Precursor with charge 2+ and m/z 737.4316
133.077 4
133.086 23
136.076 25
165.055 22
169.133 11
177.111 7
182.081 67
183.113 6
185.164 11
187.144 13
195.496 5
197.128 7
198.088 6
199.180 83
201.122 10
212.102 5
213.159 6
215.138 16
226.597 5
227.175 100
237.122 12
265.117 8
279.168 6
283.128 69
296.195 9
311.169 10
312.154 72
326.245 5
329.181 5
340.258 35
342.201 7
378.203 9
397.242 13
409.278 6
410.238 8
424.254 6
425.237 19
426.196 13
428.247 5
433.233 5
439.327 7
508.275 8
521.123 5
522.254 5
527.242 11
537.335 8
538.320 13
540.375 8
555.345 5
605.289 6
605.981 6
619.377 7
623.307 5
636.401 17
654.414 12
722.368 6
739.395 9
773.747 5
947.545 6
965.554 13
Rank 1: IIIVTNPVDILTY
Match probability: 0.99
Other contenders: none close
Intensity explained: 75%; Source protein: L-lactate dehydrogenase C chain (Ldhc, P00342); Protein positions: 133-145; Organism: Mus musculus; Neutral mass: 1472.849 Da; Cleavage: one end was not made by the enzyme
Ions assigned:
182.081 → y(1) +Y
283.128 → y(2) +T
227.175 → b(2) +II
340.258 → b(3) +I
439.327 → b(4) +V
540.375 → b(5) +T
654.414 → b(6) +N
965.554 → b(9) +PVD
265.117 → y(2)-H2O
378.203 → y(3)-H2O
636.401 → b(6)-H2O
947.545 → b(9)-H2O
199.180 → a(2)
169.133 → internal PV-CO
183.113 → internal VT-H2O
185.164 → internal IV-CO
187.144 → internal LT-CO
197.128 → internal PV
201.122 → internal VT
212.102 → internal NP
213.159 → internal IV
215.138 → internal LT
311.169 → internal NPV
312.154 → internal PVD
326.245 → internal IIV
342.201 → internal DIL
425.237 → internal PVDI
426.196 → internal NPVD
428.247 → internal IVTN
538.320 → internal PVDIL
136.076 → imm(Y)

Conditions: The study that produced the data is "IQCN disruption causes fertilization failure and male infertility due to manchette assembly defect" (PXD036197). Organism of origin: Mus musculus. The sample: strain: C57BL/6J; material: testis; time: 8 weeks of age; extract: calmodulin immunoprecipitation eluate. Digestion was done with trypsin. Source instrument: Q Exactive HF. Processing: isotope clusters collapsed and converted to charge 1; other peaks left as measured.